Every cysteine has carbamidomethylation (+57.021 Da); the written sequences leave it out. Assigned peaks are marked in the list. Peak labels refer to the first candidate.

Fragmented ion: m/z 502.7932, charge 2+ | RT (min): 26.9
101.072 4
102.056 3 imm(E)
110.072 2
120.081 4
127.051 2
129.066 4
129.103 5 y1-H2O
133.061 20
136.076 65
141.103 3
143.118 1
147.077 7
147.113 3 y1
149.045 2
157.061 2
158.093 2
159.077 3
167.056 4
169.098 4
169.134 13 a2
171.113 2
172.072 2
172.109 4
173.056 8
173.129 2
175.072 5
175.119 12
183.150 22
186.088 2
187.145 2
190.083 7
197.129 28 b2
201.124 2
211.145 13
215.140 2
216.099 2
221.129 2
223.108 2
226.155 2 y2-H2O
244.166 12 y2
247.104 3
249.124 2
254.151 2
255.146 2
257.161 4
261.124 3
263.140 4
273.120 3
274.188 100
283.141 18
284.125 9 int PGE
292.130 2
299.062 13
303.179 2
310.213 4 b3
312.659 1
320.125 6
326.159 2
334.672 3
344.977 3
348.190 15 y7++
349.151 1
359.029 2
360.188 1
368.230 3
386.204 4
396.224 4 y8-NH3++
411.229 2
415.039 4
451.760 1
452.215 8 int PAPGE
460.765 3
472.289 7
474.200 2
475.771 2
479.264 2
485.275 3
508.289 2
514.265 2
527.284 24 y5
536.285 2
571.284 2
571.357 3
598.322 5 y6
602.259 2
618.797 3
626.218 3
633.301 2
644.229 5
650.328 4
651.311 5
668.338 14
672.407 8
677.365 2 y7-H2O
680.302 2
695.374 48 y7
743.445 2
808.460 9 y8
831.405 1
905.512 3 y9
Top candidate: VPLPAPGEPK
Est. probability: 99%
Also possible: none close
Modified residues: none; Mass error: +1.6 ppm; Matched intensity: 28%; Backbone bonds with an ion: 7 of 9; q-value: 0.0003

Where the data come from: The study covers Homo sapiens and Mycobacterium tuberculosis H37Rv. Recorded for this sample: material: exhaled breath condensate; extract: total protein, trypsin digest. Proteolysis was carried out with trypsin. Spectrometer: Q Exactive HF-X.